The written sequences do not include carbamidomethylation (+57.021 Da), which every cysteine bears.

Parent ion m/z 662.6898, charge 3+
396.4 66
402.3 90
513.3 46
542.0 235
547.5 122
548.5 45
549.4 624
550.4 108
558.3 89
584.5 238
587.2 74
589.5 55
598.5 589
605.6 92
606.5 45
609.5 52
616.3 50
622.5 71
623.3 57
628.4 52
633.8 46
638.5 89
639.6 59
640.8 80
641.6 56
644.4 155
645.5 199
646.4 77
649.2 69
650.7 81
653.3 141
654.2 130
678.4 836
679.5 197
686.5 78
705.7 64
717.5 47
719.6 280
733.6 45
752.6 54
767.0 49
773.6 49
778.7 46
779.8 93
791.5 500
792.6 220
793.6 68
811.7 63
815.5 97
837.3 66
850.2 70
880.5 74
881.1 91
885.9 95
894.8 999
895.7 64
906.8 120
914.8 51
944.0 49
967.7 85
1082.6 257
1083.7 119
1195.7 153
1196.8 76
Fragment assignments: y3+ 402.3, y4+ 549.4, y5+ 678.4, y6+ 791.5, y6++ 396.4, y13++ 779.8, y15++ 894.8, y16++ 944.0, b5+ 558.3, b6+ 686.5, b9+ 967.7, b10+ 1082.6, b10++ 542.0, b11+ 1195.7, b11++ 598.5, b13++ 719.6, b15++ 850.2, b16++ 906.8, y4+ isotope 550.4, y5+ isotope 679.5, y6+ isotope 792.6, b10+ isotope 1083.7, b11+ isotope 1196.8
First choice: VVDDEKPIADILEFNLR (confidence 99%)
Mods: none; Elemental formula: C89H144N22O29; Theoretical neutral mass: 1985.0470 Da; Backbone bonds with an ion: 13 of 16; Protein: Transcriptional regulatory protein WalR (walR, P37478); Protein positions: 7-23; Termini: one end was not made by the enzyme; Stretches of unproven order: P7-A9

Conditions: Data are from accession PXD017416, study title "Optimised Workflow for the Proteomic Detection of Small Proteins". The sample was taken from Bacillus subtilis subsp. subtilis str. 168. Recorded for this sample: strain: 168 trp+; material: cells (intracellular proteins); extract: Arg-C digest; method: LTQ Orbitrap Elite, CID. Dissociation method: CID. The fragment scans are low resolution (about ±0.5 m/z).